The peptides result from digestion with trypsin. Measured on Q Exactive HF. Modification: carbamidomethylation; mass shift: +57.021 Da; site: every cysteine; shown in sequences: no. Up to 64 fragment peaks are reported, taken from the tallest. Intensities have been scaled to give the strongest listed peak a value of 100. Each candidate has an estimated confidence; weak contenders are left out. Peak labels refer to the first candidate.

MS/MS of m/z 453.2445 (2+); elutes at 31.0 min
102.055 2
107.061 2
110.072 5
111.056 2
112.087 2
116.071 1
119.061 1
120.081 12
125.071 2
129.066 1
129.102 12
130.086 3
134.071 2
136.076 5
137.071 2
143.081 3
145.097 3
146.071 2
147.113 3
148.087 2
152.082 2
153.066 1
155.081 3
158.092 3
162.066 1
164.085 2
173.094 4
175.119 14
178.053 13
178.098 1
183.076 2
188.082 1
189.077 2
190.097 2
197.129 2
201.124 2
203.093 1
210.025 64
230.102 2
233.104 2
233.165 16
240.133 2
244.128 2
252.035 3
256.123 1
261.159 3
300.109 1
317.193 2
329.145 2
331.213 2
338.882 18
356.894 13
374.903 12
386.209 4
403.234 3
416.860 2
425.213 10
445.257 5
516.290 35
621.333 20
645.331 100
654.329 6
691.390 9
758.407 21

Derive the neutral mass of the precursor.
904.474 Da. Working: subtract the proton mass 1.00728 from the m/z, then multiply by 2.

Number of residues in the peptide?
Residues: 8.

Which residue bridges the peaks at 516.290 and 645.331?
Difference 129.041, in line with glutamate (E) (residue mass 129.043).

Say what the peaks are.
y6 645.331, y5 516.290, y7 758.407, a2 233.165, y1 175.119, Imm-F 120.081, y4 445.257, y1-NH3 158.092, b2 261.159, int. AA 143.081, Imm-E 102.055, y3 317.193, int. EAQ 329.145, Imm-R-NH3 112.087

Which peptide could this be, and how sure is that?
FLEAQAAR (prob. 99%)

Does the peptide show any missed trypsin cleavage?
No missed cleavages.

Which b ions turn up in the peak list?
b2.